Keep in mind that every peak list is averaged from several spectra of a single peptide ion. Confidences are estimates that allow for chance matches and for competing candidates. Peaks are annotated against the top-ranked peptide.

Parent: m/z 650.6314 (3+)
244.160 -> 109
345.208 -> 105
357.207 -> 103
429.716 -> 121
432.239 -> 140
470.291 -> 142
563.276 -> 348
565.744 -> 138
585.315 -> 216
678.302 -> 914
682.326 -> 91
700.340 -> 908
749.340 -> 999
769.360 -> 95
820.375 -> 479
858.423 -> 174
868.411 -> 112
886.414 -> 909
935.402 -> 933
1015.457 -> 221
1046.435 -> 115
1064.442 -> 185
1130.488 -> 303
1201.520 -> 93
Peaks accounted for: y2 = 244.160, y3 = 345.208, y4 = 432.239, y5 = 563.276, y6 = 678.302, y7 = 749.340, y8 = 820.375, y9 = 935.402, y10 = 1064.442, b3 = 357.207, b4 = 470.291, b5 = 585.315, b6 = 700.340, b7 = 886.414, b8 = 1015.457, b9 = 1130.488, b9(2+) = 565.744, b10 = 1201.520, y10-H2O = 1046.435, b6-H2O = 682.326, b7-H2O = 868.411, a7 = 858.423
Top hit: KVELDDWEDAADMSTPK
Conf.: 0.99
Modifications: none | Formula: C83H128N20O32S | Calculated mass: 1948.8724 Da | Bond coverage: 13 of 16 | Order not fixed by the main ion series: K1-E3, P16-K17

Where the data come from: Material from Zea mays was analysed. Spectra were acquired by CID fragmentation.